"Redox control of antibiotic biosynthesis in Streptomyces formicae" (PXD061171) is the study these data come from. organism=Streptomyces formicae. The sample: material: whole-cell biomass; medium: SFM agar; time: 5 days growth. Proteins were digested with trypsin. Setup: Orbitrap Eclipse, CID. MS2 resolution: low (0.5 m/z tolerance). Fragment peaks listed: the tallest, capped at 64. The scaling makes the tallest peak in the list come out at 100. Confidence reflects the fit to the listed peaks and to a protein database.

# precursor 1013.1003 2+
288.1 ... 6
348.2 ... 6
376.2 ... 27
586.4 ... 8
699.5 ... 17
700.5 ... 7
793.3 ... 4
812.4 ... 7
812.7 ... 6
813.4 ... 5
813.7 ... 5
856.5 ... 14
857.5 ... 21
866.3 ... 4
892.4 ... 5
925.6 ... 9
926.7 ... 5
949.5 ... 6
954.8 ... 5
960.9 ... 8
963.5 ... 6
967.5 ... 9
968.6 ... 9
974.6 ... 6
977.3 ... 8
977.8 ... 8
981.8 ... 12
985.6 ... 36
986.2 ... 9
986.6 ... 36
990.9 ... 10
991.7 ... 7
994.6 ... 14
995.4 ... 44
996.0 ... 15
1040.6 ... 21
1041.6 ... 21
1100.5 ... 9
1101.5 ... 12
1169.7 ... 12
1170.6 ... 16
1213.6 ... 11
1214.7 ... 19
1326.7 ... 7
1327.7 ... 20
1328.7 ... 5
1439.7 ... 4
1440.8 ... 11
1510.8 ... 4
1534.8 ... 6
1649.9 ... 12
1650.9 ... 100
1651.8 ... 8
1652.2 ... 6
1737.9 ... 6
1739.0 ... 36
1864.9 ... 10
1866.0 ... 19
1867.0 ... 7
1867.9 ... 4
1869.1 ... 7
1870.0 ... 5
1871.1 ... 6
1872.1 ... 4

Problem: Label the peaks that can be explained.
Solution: 288.1 y2, 348.2 a1, 376.2 b1, 586.4 b3, 699.5 b4, 700.5 b4 13C, 856.5 y8, 925.6 b6, 926.7 b6 13C, 967.5 y9-H2O, 985.6 y9, 1040.6 b7, 1100.5 y10, 1169.7 b8, 1213.6 y11, 1326.7 y12, 1439.7 y13, 1534.8 y14-H2O, 1649.9 y15, 1737.9 b14

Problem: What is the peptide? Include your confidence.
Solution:
* (tmtpro)-APLLLLDEPTAALDLR (prob. 99%)

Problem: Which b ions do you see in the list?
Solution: b1, b3, b4, b6, b7, b8 and b14.